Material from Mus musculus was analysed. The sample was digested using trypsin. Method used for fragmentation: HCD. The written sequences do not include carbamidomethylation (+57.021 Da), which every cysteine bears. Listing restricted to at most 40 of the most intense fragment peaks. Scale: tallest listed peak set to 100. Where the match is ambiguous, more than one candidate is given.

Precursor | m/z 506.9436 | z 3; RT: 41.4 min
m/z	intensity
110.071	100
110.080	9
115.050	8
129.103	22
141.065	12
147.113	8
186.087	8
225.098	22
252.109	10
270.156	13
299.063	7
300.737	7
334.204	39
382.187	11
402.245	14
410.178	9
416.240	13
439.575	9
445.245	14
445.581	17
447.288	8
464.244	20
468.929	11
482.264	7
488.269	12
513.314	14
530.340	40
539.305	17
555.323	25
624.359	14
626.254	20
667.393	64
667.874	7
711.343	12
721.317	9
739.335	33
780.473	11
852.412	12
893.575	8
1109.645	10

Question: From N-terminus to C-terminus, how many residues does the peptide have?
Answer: 14 amino acid residues.

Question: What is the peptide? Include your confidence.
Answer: GGASHSELIHNLRK (very strong)

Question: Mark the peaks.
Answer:
m/z 110.071: Imm-H
m/z 115.050: b2
m/z 129.103: y1-H2O
m/z 147.113: y1
m/z 186.087: b3
m/z 225.098: int SH
m/z 252.109: int HN
m/z 334.204: y5++
m/z 410.178: b5
m/z 447.288: y7++
m/z 468.929: y12+++
m/z 513.314: y4-NH3
m/z 530.340: y4
m/z 555.323: y9++
m/z 626.254: b7
m/z 667.393: y5
m/z 711.343: a8
m/z 721.317: b8-H2O
m/z 739.335: b8
m/z 780.473: y6
m/z 852.412: b9
m/z 893.575: y7
m/z 1109.645: y9